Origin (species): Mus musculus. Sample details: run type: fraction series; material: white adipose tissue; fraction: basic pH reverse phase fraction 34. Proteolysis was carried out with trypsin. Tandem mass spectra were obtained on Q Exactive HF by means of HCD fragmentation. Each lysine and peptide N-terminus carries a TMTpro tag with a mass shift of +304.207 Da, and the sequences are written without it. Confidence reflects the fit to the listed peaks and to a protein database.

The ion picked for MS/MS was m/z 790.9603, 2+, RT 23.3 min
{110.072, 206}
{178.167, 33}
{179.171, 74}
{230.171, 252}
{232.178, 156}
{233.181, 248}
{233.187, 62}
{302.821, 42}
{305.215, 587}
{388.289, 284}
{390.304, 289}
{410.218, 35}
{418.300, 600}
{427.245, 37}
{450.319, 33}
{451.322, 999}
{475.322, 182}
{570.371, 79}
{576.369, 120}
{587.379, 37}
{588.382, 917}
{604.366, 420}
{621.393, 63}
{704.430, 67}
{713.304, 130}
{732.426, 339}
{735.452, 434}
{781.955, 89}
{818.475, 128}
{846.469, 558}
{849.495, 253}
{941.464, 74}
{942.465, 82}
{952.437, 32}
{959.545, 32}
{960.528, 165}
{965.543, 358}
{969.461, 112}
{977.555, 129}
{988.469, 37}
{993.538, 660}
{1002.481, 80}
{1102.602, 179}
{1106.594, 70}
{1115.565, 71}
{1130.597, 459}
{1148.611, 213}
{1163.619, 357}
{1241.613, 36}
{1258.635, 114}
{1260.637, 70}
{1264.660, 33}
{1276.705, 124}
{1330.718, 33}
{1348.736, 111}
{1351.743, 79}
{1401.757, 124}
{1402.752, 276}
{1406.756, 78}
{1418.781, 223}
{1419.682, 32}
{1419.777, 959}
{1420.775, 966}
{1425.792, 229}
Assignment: LGEQNFHK
Reliability: almost certain, 99%
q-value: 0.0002; Protein: Collagen alpha-2(VI) chain (Col6a2, Q02788); Protein's organism: Mus musculus; Measured neutral mass: 1579.906 Da
Annotation: y1 = 451.322 | y2 = 588.382 | b6 = 993.538 | b1 = 418.300 | intact tag = 305.215 | b5 = 846.469 | b7 = 1130.597 | y3 = 735.452 | b3 = 604.366 | a6 = 965.543 | y7 = 1163.619 | b4 = 732.426 | a1 = 390.304 | y4 = 849.495 | imm. H = 110.072 | b2 = 475.322 | a7 = 1102.602 | y5-NH3 = 960.528 | y5 = 977.555 | a5 = 818.475 | a3 = 576.369 | precursor-H2O++ = 781.955 | y2-H2O = 570.371 | y6 = 1106.594 | a4 = 704.430